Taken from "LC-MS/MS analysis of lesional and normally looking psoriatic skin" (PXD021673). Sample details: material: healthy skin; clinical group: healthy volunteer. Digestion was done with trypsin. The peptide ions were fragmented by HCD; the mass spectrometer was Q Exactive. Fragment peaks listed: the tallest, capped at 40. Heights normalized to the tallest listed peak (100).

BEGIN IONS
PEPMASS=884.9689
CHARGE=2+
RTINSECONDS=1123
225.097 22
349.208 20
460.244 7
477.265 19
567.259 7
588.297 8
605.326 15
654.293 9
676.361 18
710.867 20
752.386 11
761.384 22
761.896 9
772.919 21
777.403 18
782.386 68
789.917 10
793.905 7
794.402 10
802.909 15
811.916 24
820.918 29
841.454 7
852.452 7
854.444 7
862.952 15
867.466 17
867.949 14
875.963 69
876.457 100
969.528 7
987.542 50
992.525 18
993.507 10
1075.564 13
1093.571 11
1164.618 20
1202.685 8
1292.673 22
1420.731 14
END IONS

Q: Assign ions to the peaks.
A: {"225.097": "b2", "349.208": "y3", "460.244": "y4-17", "477.265": "y4", "567.259": "b5", "588.297": "y5-17", "605.326": "y5", "654.293": "b6", "676.361": "y6", "710.867": "b13^2", "752.386": "b14-18^2", "761.384": "b14^2", "772.919": "y14^2", "777.403": "y7", "782.386": "b7", "802.909": "b15-18^2", "811.916": "b15^2", "841.454": "y15^2", "875.963": "precursor-18^2", "876.457": "precursor-17^2", "969.528": "y9-18", "987.542": "y9", "992.525": "b9", "1075.564": "b10-18", "1093.571": "b10", "1164.618": "b11", "1202.685": "y11", "1292.673": "b12", "1420.731": "b13"}

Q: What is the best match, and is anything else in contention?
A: SHGRESKPLTAQQTTK (confidence 99%)

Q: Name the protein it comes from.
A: Fibronectin (FN1, P02751), residues 981 to 996.